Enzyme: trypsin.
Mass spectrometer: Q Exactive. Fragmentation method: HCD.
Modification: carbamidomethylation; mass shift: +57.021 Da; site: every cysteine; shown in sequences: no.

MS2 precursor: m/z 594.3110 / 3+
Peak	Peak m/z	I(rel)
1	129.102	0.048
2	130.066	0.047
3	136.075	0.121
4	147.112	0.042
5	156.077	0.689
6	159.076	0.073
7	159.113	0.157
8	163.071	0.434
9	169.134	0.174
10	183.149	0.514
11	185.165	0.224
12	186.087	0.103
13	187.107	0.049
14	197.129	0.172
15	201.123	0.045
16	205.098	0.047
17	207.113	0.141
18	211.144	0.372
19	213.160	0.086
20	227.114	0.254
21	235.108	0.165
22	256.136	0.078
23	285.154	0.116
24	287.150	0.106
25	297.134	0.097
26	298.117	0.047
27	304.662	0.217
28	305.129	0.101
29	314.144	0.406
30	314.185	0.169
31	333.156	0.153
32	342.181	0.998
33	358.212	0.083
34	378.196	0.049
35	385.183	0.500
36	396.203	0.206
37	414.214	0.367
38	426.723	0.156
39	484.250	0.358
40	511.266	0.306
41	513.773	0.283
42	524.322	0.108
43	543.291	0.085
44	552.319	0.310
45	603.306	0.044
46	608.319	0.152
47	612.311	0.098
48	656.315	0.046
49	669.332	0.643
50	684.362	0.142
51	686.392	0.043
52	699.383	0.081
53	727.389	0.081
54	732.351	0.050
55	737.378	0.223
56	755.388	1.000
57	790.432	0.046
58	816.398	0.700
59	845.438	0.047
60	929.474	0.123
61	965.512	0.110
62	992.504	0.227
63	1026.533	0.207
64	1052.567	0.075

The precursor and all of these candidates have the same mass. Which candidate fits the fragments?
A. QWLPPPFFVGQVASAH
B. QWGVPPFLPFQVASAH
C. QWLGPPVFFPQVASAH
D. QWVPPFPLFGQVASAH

D, i.e. QWVPPFPLFGQVASAH.

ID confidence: almost certain
Peak annotations: 156.077 [y1+], 227.114 [y2+], 314.144 [y3+], 385.183 [y4+], 484.250 [y5+], 612.311 [y6+], 669.332 [y7+], 816.398 [y8+], 929.474 [y9+], 1026.533 [y10+], 513.773 [y10++], 684.362 [y13++], 414.214 [b3+], 511.266 [b4+], 608.319 [b5+], 755.388 [b6+], 965.512 [b8+], 297.134 [b2-H2O+], 298.117 [b2-NH3+], 396.203 [b3-H2O+], 737.378 [b6-H2O+], 287.150 [a2+], 727.389 [a6+], 159.076 [int. AS], 169.134 [int. VP-CO], 183.149 [int. PL-CO], 186.087 [int. GQ], 197.129 [int. VP], 205.098 [int. FG], 211.144 [int. PL], 285.154 [int. GQV], 333.156 [int. FGQ], 342.181 [int. PPF], 358.212 [int. FPL], 543.291 [int. PLFGQ], 552.319 [int. PPFPL], 699.383 [int. PPFPLF]